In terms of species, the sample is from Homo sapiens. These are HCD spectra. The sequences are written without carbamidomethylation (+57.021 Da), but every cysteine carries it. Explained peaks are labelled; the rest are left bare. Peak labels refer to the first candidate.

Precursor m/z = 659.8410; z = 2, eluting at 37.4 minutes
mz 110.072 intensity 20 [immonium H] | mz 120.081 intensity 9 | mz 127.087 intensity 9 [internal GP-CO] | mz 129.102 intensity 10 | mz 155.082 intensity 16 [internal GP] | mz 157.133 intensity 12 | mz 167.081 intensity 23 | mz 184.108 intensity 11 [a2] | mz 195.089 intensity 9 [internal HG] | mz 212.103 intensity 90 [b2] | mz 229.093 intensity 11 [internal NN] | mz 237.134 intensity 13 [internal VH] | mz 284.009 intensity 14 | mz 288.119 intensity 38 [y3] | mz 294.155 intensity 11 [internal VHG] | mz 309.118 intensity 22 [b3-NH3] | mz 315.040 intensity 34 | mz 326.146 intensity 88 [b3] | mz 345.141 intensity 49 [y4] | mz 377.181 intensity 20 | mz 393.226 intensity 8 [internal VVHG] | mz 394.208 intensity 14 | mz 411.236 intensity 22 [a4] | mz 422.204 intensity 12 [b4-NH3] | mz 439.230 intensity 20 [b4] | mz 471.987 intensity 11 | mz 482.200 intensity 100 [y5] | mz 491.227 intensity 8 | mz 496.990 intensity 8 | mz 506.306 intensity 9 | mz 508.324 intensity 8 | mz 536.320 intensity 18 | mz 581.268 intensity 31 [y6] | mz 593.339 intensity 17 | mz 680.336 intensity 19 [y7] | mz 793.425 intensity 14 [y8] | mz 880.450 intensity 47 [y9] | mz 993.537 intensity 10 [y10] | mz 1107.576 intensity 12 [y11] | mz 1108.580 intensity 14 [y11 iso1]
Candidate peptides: {"PNNLSLVVHGPGD": "95%"}
Modifications: none
Elemental formula: C57H91N17O19
Explained intensity: 76%
Bond coverage: 9 of 12
Taxon: Homo sapiens
Precursor neutral mass: 1317.667 Da